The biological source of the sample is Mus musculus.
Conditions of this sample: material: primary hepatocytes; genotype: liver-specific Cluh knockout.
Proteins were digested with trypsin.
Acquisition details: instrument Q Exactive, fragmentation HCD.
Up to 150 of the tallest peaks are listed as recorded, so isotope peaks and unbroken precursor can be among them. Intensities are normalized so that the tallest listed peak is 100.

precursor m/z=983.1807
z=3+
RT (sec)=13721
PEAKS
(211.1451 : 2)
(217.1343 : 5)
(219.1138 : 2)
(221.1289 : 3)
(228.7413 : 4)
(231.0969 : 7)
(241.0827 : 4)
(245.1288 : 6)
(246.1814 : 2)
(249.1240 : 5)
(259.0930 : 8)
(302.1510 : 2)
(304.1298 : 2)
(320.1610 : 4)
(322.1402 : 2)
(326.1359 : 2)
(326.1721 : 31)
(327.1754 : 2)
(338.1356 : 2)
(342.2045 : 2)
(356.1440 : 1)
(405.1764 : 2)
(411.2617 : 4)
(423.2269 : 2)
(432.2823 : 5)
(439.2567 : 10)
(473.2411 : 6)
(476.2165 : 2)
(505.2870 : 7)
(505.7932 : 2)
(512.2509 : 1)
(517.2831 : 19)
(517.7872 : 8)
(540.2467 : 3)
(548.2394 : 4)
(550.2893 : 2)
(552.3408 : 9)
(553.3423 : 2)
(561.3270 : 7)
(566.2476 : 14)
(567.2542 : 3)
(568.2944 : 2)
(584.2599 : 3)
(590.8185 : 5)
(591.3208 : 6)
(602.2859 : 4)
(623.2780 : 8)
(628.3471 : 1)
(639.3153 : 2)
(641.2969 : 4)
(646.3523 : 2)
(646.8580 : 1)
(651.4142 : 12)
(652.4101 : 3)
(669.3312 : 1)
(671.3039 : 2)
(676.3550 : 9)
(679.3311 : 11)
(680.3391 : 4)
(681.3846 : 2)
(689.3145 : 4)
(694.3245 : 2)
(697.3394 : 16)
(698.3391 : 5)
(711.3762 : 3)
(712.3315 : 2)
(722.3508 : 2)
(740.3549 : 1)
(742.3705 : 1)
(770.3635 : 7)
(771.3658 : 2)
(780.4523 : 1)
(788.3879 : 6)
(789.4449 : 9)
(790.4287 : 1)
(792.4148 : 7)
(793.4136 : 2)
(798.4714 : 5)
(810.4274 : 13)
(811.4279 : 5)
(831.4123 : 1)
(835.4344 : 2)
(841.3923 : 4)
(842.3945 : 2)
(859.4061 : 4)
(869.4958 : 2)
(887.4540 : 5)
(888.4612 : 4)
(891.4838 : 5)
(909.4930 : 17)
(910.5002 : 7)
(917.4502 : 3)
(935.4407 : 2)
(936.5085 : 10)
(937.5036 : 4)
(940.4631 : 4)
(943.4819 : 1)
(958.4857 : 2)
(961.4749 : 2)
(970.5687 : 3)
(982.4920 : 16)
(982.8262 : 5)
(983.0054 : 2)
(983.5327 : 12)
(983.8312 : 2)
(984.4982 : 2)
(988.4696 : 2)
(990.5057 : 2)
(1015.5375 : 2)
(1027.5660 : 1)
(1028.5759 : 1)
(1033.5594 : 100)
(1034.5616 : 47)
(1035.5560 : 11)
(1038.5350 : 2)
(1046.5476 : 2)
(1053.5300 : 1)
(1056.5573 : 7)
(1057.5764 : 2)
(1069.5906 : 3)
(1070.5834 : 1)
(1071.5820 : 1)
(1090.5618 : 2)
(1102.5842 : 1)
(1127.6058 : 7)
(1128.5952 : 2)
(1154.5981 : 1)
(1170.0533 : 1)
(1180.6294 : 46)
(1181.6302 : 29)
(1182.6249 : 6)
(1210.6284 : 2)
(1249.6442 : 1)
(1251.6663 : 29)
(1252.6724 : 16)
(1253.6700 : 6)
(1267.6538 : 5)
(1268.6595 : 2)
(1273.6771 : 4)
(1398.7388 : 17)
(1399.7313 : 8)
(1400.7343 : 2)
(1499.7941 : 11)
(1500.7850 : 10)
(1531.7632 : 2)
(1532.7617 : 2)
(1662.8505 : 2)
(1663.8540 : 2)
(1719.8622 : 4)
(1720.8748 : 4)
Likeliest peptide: EEPIDIIVFATGYTFAFPFLDESVVK
Match confidence: 90%
Molecular formula: C142H207N27O41; Calculated monoisotopic mass: 2946.4943 Da; Precursor mass error: +8.8 ppm; Explained intensity: 77%; Bond coverage: 21 of 25; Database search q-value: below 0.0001; Protein match: Flavin-containing monooxygenase 1 (Fmo1, P50285); Taxon: Mus musculus; Stretches of unproven order: I4-D5, S23-V24, V25-K26
Fragment matches:
211.1451	internal PI
217.1343	internal FP-CO
219.1138	internal FA
221.1289	internal TF-CO
231.0969	a2
241.0827	b2-H2O
245.1288	internal FP
246.1814	y2
249.1240	internal TF
259.0930	b2
302.1510	internal FAT-H2O
304.1298	internal TGY-H2O
320.1610	internal FAT
322.1402	internal TGY
326.1721	internal PID
327.1754	internal PID isotope
338.1356	b3-H2O
342.2045	internal IDI
356.1440	b3
432.2823	y4
439.2567	internal PIDI
473.2411	internal PFLD
517.2831	y9++
517.7872	y9++ isotope
552.3408	internal PIDII
553.3423	internal PIDII isotope
561.3270	y5
566.2476	b5-H2O
567.2542	b5-H2O isotope
584.2599	b5
590.8185	y10++
591.3208	y10++ isotope
602.2859	internal PFLDE
651.4142	internal PIDIIV
676.3550	y6
679.3311	b6-H2O
680.3391	b6-H2O isotope
689.3145	internal PFLDES
697.3394	b6
698.3391	b6 isotope
789.4449	y7
792.4148	b7-H2O
793.4136	b7-H2O isotope
810.4274	b7
811.4279	b7 isotope
891.4838	b8-H2O
909.4930	b8
910.5002	b8 isotope
936.5085	y8
937.5036	y8 isotope
1015.5375	y9-H2O
1028.5759	a9
1033.5594	y9
1034.5616	y9 isotope
1035.5560	y9 2nd isotope
1056.5573	b9
1127.6058	b10
1180.6294	y10
1181.6302	y10 isotope
1182.6249	y10 2nd isotope
1210.6284	b11-H2O
1251.6663	y11
1252.6724	y11 isotope
1253.6700	y11 2nd isotope
1267.6538	b12-H2O
1268.6595	b12-H2O isotope
1398.7388	y12
1399.7313	y12 isotope
1400.7343	y12 2nd isotope
1499.7941	y13
1500.7850	y13 isotope
1531.7632	b14-H2O
1532.7617	b14-H2O isotope
1662.8505	y14
1663.8540	y14 isotope
1719.8622	y15
1720.8748	y15 isotope